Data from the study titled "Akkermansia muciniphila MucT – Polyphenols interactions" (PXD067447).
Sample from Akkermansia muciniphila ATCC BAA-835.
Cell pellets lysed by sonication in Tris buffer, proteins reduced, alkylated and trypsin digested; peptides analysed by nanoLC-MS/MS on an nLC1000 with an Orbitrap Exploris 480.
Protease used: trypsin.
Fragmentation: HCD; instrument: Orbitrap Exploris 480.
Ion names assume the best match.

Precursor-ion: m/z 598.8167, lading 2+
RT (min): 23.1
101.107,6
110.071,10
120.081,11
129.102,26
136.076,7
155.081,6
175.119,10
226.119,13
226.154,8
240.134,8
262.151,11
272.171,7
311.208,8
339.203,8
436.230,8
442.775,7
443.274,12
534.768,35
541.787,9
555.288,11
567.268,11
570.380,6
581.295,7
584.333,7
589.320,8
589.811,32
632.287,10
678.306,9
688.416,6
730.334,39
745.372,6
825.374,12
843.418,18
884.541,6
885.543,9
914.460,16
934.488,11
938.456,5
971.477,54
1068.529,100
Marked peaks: y1 +R 175.119; y4 +GGF 436.230; y5 +M 567.268; y6 +Y 730.334; y7 +I 843.418; y8 +A 914.460; y9 +G 971.477; y10 +P 1068.529; y10^2 534.768; b2 +KP 226.154; a1 101.107; prec-H2O^2 589.811; int(PG) 155.081; int(PGA) 226.119; int(PGAI) 339.203; F immonium 120.081; Y immonium 136.076
Best candidate: KPGAIYMGGFR, probability 99%
Precursor error: +1.4 ppm
Intensity explained: 65%
Backbone bonds with an ion: 8 of 10
Protein: Glycosyl hydrolase family 109 protein 1 (Amuc_0017, B2UL75)
Location: 58-68
Organism: Akkermansia muciniphila
Neutral mass: 1195.619 Da
Residues the ladder does not order: G8-F10